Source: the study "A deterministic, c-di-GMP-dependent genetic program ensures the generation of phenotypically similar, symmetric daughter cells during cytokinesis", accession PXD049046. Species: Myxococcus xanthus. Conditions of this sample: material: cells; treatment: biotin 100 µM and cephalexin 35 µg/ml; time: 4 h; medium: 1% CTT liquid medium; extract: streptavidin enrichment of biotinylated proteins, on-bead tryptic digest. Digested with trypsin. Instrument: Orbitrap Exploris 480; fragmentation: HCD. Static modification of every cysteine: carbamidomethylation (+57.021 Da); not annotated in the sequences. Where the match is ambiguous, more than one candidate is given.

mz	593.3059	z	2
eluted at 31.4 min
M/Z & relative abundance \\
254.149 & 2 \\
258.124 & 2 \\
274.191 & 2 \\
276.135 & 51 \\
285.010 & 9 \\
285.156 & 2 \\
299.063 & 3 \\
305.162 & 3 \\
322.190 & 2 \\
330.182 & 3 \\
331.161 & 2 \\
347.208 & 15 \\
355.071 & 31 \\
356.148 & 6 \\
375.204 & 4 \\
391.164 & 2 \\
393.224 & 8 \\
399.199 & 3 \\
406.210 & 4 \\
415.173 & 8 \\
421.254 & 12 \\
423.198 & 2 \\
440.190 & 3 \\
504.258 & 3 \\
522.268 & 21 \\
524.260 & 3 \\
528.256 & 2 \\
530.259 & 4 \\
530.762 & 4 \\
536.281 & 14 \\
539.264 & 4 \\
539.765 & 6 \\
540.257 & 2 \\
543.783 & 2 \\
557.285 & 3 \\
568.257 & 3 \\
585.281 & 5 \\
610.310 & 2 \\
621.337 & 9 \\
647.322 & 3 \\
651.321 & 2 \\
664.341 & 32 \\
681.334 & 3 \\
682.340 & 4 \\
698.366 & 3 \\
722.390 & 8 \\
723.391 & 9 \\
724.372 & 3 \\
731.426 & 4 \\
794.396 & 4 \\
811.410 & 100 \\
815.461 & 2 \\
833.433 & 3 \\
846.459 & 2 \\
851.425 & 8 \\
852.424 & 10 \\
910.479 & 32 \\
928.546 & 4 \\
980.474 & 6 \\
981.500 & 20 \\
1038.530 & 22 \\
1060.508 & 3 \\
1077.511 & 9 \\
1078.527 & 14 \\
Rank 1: FGAVFQDFVR
Confidence: 0.99
Precursor mass error: -0.5 ppm
Bond coverage: 8 of 9
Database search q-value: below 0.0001
Measured neutral mass: 1184.597 Da
Explained peaks:
258.124: b3-H2O
274.191: y2
276.135: b3
347.208: a4
375.204: b4
391.164: int FQD
406.210: y6 2+
421.254: y3
504.258: b5-H2O
522.268: b5
536.281: y4
647.322: y5-NH3
664.341: y5
794.396: y6-NH3
811.410: y6
910.479: y7
981.500: y8
1038.530: y9
Probably mixed in: AVNNWLPEETVEAFR [z=3] - b3 285.156, y2 322.190, y3 393.224, b4 399.199, b5 585.281, y5 621.337, b6 698.366, y7 851.425, y8 980.474